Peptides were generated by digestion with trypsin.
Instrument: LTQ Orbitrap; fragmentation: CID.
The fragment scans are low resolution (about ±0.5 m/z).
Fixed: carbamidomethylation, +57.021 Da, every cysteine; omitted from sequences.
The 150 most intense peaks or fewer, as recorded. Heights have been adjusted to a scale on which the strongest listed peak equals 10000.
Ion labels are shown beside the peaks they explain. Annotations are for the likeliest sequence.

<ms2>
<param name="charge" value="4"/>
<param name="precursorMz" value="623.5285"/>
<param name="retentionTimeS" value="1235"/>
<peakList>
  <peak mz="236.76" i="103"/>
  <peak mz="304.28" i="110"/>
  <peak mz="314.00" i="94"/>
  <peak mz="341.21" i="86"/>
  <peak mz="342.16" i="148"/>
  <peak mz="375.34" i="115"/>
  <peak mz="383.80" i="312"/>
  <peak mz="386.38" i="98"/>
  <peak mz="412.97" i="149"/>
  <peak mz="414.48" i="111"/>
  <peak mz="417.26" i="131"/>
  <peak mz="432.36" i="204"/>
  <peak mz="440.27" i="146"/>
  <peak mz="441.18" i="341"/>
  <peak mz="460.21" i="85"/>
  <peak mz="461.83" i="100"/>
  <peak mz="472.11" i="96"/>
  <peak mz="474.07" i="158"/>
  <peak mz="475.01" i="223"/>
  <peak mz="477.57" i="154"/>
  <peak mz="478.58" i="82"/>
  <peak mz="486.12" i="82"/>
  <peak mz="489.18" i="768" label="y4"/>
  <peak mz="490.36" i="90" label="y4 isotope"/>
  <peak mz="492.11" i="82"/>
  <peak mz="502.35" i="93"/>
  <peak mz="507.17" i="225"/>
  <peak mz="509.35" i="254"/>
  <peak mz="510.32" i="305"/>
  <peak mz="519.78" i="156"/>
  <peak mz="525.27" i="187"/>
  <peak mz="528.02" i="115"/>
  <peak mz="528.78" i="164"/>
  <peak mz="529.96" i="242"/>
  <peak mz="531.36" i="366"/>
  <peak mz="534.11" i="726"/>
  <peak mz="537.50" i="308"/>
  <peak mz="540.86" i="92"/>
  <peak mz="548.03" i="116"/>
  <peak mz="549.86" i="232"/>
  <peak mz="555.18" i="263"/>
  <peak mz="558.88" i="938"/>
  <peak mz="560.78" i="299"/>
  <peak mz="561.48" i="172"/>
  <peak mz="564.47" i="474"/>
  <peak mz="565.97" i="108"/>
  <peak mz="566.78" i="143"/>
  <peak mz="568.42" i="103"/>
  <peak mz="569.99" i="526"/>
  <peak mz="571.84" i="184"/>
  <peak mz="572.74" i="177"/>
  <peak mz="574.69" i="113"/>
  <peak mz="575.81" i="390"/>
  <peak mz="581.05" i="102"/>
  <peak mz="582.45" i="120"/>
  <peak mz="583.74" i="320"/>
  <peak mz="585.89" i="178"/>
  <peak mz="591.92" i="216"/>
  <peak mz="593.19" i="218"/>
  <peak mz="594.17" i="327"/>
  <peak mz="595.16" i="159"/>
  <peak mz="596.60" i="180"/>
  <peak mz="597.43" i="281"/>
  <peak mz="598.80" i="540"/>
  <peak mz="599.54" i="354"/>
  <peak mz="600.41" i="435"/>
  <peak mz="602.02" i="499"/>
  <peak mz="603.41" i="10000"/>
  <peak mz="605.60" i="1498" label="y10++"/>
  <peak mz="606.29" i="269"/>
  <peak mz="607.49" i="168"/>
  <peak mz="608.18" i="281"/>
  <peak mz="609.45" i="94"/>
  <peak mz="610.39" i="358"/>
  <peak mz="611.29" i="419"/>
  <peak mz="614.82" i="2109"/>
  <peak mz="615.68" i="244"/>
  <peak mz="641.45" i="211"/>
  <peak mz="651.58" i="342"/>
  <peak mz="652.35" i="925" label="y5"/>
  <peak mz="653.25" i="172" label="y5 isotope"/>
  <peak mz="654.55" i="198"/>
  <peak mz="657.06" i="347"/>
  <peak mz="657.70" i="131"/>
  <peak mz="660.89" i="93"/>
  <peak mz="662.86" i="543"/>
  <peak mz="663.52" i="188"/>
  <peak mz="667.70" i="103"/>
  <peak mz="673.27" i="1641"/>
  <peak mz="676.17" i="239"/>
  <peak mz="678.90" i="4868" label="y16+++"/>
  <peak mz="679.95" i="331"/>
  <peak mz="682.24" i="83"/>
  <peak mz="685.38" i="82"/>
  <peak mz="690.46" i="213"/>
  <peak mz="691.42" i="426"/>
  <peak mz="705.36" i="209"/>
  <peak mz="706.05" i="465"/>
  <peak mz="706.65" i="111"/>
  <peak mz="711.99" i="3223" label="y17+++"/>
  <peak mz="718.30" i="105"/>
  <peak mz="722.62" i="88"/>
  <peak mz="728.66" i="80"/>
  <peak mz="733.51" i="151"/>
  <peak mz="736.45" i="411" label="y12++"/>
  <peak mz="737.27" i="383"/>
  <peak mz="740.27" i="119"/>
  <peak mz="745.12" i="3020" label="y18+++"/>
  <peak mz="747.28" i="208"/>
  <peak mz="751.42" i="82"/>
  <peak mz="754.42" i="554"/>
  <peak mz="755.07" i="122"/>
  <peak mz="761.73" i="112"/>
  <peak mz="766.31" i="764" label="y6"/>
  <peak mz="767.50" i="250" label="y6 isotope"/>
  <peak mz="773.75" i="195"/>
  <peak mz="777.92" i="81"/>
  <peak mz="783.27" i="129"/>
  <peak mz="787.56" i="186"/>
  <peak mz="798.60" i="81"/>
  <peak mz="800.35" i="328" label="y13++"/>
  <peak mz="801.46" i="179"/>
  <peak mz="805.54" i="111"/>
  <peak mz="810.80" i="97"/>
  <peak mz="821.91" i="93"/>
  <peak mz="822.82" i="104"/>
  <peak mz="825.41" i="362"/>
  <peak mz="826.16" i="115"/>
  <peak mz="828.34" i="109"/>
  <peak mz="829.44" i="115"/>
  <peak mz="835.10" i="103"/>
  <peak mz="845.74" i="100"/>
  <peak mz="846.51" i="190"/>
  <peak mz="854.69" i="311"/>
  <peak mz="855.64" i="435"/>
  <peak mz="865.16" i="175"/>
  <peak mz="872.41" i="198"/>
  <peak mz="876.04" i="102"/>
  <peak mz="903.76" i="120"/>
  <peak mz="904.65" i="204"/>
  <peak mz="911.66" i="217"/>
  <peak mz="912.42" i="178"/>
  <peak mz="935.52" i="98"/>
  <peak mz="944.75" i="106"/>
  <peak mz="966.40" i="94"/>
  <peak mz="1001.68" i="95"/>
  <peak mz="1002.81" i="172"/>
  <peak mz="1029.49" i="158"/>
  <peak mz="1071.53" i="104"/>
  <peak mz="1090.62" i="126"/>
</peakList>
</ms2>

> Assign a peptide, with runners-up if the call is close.
QMVVCCNKM(+15.99)DDKTVNYGQER (confident)

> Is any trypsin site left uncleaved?
2, after K8 and K12.

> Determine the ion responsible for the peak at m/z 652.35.
It is y5 at m/z 652.35: the last 5 residues (YGQER), charge 1+.